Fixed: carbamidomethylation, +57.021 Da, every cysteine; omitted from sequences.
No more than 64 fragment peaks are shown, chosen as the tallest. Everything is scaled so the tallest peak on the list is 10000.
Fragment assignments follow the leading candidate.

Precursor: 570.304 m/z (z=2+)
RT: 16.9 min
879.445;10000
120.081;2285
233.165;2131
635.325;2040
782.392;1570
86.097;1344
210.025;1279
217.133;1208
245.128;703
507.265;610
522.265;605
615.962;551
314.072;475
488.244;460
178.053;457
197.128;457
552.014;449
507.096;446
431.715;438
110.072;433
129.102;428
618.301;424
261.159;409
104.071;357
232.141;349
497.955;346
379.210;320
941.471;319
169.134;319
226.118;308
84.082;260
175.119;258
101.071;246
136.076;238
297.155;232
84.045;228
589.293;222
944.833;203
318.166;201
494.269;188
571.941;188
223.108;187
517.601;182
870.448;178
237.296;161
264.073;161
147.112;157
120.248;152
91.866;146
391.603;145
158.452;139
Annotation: 175.119 (y1 +R); 232.141 (y2 +G); 379.210 (y3 +F); 507.265 (y4 +Q); 635.325 (y5 +Q); 318.166 (y5++); 782.392 (y6 +F); 879.445 (y7 +P); 261.159 (b2 +FL); 618.301 (y5-NH3); 431.715 (y7-NH3++); 233.165 (a2); 217.133 (int(PF-CO)); 245.128 (int(PF)); 84.045 (Imm-Q-NH3); 86.097 (Imm-L/I); 101.071 (Imm-Q); 120.081 (Imm-F)
Sequence: FLPFQQFGR (confidence 0.99)
Monoisotopic mass: 1138.5924 Da; Share of listed intensity explained: 70%; Residues the ladder does not order: F1-L2

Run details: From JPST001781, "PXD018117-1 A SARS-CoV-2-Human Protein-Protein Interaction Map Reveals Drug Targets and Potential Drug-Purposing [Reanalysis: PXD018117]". Digestion: trypsin. Measured on Q Exactive Plus.